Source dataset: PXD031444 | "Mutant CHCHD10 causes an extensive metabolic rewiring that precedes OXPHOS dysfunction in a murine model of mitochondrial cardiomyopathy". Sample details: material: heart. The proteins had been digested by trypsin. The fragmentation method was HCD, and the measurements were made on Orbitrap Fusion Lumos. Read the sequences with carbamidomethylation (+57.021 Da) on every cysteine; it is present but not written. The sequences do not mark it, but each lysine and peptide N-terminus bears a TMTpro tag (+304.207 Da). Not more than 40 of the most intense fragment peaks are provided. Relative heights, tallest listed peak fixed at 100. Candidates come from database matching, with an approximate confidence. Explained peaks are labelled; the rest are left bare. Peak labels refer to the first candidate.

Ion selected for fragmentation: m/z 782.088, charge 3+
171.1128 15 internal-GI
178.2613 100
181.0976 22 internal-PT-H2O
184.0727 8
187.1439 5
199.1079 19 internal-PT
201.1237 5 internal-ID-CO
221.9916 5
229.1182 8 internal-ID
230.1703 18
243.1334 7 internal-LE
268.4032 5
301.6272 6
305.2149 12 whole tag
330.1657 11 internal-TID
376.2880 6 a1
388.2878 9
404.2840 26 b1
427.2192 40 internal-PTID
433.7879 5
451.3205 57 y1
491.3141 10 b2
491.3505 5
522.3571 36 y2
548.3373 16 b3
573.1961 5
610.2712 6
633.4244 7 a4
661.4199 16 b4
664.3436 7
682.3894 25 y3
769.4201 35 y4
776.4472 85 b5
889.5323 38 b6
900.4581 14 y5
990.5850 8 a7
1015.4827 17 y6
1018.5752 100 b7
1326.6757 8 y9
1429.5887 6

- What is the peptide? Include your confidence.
  1. VSGIDLEPTIDMSCAK - very high, 99%

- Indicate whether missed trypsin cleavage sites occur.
  No site was missed.

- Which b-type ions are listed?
  b1, b2, b3, b4, b5, b6 and b7.